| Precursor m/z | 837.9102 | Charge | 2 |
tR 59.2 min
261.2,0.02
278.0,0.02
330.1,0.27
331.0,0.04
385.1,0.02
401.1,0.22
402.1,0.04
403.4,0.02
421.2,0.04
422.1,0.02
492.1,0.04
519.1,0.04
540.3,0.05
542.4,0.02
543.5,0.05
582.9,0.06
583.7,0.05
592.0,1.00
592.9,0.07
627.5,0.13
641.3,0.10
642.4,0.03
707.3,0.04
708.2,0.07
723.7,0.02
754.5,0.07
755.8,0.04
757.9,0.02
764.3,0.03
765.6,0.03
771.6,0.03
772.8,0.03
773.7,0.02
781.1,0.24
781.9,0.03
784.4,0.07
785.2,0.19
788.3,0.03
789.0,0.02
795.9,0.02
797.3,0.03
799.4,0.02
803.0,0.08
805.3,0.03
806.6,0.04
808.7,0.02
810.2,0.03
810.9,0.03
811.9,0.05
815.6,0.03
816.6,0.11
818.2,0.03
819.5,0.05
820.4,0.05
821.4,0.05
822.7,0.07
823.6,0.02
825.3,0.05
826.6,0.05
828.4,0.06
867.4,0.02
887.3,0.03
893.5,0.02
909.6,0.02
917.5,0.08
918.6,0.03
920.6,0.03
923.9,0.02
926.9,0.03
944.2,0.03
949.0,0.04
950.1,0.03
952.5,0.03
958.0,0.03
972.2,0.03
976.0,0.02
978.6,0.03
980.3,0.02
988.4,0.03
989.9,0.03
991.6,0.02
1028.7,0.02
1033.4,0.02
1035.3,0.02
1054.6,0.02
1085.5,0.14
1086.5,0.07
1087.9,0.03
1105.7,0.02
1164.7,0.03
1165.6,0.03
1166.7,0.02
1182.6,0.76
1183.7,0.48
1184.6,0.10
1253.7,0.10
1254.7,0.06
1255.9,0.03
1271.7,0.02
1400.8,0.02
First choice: [+43.0058]-AFC[+57.0215]APPAYLTHQQK
How sure: 90%
Modifications: carbamylation on the N-terminus and carbamidomethylation on C3
Formula: C75H111N21O21S
Bonds covered: 8 of 13
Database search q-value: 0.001
Taxon: Mus musculus
Ions assigned: y4 (540.3), y5 (641.3), y6 (754.5), y7 (917.5), y9 (1085.5), y10 (1182.6), y10²⁺ (592.0), y11 (1253.7), y11²⁺ (627.5), y13²⁺ (781.1), y3-H2O (385.1), y10-H2O (1164.7), y10-NH3 (1165.6), y5 13C (642.4), y7 13C (918.6), y9 13C (1086.5), y10-NH3 13C (1166.7), y10 13C (1183.7)

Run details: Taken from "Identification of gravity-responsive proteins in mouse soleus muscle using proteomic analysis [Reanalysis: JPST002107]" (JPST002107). The sample comes from Mus musculus. Digest: trypsin. For these measurements the instrument was LTQ Orbitrap Elite and fragmentation was done by CID. Low-resolution MS/MS; allow 0.5 m/z on fragment masses.